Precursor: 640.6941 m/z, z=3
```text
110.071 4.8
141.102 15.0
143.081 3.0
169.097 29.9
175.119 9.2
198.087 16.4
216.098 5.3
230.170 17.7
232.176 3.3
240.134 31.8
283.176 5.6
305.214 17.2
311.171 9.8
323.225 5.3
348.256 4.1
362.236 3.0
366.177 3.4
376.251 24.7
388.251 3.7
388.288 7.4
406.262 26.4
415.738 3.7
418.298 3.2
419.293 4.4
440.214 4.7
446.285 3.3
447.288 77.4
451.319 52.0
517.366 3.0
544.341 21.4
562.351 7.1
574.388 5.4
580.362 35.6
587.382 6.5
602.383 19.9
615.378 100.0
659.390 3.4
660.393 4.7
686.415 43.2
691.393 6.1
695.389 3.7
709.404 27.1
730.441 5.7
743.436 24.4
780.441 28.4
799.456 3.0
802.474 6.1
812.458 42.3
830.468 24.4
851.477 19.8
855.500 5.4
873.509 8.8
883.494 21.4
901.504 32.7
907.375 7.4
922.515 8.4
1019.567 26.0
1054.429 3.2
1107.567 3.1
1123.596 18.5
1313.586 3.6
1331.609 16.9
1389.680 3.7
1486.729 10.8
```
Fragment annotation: 451.319 -> y1; 580.362 -> y2; 709.404 -> y3; 780.441 -> y4; 851.477 -> y5; 922.515 -> y6; 1019.567 -> y7; 376.251 -> b1; 447.288 -> b2; 544.341 -> b3; 615.378 -> b4; 686.415 -> b5; 743.436 -> b6; 830.468 -> b7; 901.504 -> b8; 562.351 -> y2-18; 691.393 -> y3-18; 812.458 -> b7-18; 883.494 -> b8-18; 348.256 -> a1; 419.293 -> a2; 587.382 -> a4; 802.474 -> a7; 873.509 -> a8; 141.102 -> int. AP-28; 143.081 -> int. AA; 169.097 -> int. AP; 198.087 -> int. AGS-18; 216.098 -> int. AGS; 240.134 -> int. APA; 311.171 -> int. APAA; 440.214 -> int. PAAAE; 305.214 -> cleaved tag
What it could be:
#1 (+304.21)-AAPAAGSAPAAAEEK(+304.21) - very high
Formula: C71[13C]14H140N18[15N]4O27
Precursor mass error: -0.2 ppm
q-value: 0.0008
Cleavage: one end was not made by the enzyme

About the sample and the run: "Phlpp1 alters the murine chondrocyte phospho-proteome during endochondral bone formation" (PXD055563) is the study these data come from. Species sampled: Mus musculus. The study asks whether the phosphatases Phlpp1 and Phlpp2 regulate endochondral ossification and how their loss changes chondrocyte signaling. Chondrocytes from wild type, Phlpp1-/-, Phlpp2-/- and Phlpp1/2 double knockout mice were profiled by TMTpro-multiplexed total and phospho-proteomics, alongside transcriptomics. Sample details: material: chondrocytes; extract: total protein (unenriched); fraction: 09. The proteins were cleaved with trypsin. The spectra were recorded on Orbitrap Fusion Lumos.